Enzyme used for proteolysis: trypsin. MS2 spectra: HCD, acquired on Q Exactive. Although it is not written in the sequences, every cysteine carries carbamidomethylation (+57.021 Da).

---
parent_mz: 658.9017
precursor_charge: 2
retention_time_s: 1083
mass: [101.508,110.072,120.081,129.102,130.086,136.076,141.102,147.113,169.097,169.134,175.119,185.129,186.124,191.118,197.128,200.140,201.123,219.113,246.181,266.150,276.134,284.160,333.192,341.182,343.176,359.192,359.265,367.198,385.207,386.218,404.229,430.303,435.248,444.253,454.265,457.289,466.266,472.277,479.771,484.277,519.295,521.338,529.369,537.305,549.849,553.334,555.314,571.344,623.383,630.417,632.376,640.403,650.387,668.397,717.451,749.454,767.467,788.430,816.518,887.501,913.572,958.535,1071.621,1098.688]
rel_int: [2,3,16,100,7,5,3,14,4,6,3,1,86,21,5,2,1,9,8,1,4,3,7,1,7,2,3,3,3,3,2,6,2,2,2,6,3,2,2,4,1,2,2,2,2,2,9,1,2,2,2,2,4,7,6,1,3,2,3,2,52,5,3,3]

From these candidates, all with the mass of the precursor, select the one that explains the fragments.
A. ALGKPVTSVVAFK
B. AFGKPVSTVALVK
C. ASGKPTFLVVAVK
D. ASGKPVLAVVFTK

B

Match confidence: 99%
Identified fragments: 147.113 is y1, 246.181 is y2, 359.265 is y3, 430.303 is y4, 529.369 is y5, 630.417 is y6, 717.451 is y7, 816.518 is y8, 913.572 is y9, 457.289 is y9++, 521.338 is y10++, 1098.688 is y11, 549.849 is y11++, 623.383 is y12++, 219.113 is b2, 276.134 is b3, 404.229 is b4, 788.430 is b8, 887.501 is b9, 444.253 is b9++, 958.535 is b10, 479.771 is b10++, 1071.621 is b11, 129.102 is y1-H2O, 130.086 is y1-NH3, 386.218 is b4-H2O, 435.248 is b9-H2O++, 191.118 is a2, 650.387 is parent-NH3++, 266.150 is int(PVS-H2O), 284.160 is int(PVS), 333.192 is int(FGK), 359.192 is int(STVA), 385.207 is int(PVST), 484.277 is int(PVSTV), 555.314 is int(PVSTVA), 120.081 is imm(F)